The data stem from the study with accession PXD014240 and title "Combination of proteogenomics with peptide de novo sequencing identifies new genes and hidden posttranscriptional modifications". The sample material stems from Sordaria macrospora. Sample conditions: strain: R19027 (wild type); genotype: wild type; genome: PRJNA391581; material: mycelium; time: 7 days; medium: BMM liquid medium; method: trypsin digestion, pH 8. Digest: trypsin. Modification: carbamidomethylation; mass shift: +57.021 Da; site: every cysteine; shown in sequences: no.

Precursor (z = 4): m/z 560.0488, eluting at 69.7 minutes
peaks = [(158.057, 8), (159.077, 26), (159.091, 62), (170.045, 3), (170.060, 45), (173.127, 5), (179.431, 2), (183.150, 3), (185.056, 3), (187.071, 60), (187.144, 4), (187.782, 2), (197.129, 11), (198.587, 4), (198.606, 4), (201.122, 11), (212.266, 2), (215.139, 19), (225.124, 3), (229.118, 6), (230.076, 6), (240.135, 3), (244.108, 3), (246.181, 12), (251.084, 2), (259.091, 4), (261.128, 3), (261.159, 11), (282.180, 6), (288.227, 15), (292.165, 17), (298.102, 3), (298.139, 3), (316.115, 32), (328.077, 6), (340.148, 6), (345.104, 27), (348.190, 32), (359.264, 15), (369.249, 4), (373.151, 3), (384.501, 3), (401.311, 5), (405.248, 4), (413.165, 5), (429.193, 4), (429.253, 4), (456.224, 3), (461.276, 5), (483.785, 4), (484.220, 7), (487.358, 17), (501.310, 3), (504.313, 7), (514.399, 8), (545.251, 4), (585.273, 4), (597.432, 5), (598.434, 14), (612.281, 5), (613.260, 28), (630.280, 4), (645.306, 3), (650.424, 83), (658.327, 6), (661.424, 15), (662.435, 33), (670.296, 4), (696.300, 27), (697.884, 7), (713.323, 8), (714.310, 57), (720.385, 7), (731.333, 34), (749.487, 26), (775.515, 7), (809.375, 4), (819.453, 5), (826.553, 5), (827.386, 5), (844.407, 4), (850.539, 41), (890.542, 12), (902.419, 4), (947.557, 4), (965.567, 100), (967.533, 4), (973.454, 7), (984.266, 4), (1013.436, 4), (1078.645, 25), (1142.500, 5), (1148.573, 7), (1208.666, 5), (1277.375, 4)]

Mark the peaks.
- y2, 246.181
- y3, 359.264
- y4, 487.358
- y5, 650.424
- y6, 749.487
- y7, 850.539
- y8, 965.567
- y9, 1078.645
- b2, 244.108
- b3, 373.151
- b5, 630.280
- b6, 731.333
- b7, 844.407
- y8-H2O, 947.557
- b4-NH3, 484.220
- b5-H2O, 612.281
- b5-NH3, 613.260
- b6-H2O, 713.323
- b6-NH3, 714.310
- b7-NH3, 827.386
- b10-NH3, 1142.500
- internal GE-CO, 159.077
- internal TV-CO, 173.127
- internal GE, 187.071
- internal TI-CO, 187.144
- internal TI-H2O, 197.129
- internal TV, 201.122
- internal TI, 215.139
- internal ID, 229.118
- internal EE, 259.091
- internal YK, 292.165
- internal GEE-H2O, 298.102
- internal GEE, 316.115
- internal YKL, 405.248
- internal IGEE, 429.193
- internal VYKL, 504.313
- imm. W, 159.091

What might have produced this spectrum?
WGEKETIGEEIDTVYKLVK
P(correct): 99%

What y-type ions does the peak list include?
y2, y3, y4, y5, y6, y7, y8 and y9.

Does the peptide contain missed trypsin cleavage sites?
2, after K4 and K16.

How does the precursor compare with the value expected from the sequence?
The computed m/z is 560.0480; the error is therefore +1.5 ppm.